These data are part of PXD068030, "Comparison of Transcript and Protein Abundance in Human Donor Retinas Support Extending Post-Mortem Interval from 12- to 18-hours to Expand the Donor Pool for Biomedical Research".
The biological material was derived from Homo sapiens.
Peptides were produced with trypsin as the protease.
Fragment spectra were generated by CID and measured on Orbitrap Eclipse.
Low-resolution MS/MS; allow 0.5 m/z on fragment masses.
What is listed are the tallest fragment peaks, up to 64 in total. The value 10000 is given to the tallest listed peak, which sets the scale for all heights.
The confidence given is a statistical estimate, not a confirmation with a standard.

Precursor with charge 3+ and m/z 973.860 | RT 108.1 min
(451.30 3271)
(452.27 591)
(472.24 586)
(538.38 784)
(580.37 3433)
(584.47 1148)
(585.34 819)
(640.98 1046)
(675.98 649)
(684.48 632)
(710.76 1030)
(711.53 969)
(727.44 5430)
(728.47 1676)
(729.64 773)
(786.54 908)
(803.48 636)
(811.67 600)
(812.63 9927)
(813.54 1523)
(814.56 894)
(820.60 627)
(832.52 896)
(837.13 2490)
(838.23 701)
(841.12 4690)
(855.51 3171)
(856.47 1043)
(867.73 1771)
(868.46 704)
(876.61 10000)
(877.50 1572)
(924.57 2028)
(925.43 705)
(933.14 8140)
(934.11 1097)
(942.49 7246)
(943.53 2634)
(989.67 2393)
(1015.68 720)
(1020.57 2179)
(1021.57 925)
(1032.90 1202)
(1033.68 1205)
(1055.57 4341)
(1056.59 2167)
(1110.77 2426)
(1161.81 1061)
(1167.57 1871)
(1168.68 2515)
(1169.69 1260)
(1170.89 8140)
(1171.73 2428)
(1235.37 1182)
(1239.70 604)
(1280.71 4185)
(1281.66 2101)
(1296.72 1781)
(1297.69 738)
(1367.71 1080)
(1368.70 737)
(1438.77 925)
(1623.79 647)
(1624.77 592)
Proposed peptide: (+304.21)-LTADDEAFLSANAGAILSQFEK(+304.21), 99%
Theoretical neutral mass: 2918.5522 Da | Bond coverage: 13 of 21 | Protein: Protein LZIC (LZIC, Q8WZA0) | Protein positions: 145-166 | Species: Homo sapiens | Neutral mass: 2918.558 Da
Ion assignments:
- y1, 451.30
- y1 13C, 452.27
- y5++, 472.24
- y2, 580.37
- b8++, 584.47
- b9++, 640.98
- b11-H2O++, 710.76
- y3, 727.44
- y3 13C, 728.47
- y13-H2O++, 811.67
- b13++, 812.63
- b14++, 841.12
- y4, 855.51
- y4 13C, 856.47
- b15++, 876.61
- b16++, 933.14
- y5, 942.49
- y5 13C, 943.53
- b17++, 989.67
- b7, 1020.57
- b7 13C, 1021.57
- b18++, 1032.90
- y6, 1055.57
- y6 13C, 1056.59
- b20-H2O++, 1161.81
- b8, 1167.57
- y7, 1168.68
- y7 13C, 1169.69
- b20++, 1170.89
- b21++, 1235.37
- y8, 1239.70
- b9, 1280.71
- b9 13C, 1281.66
- y9, 1296.72
- y9 13C, 1297.69
- b10 or y10, 1367.71
- b11, 1438.77
- b13, 1623.79
- b13 13C, 1624.77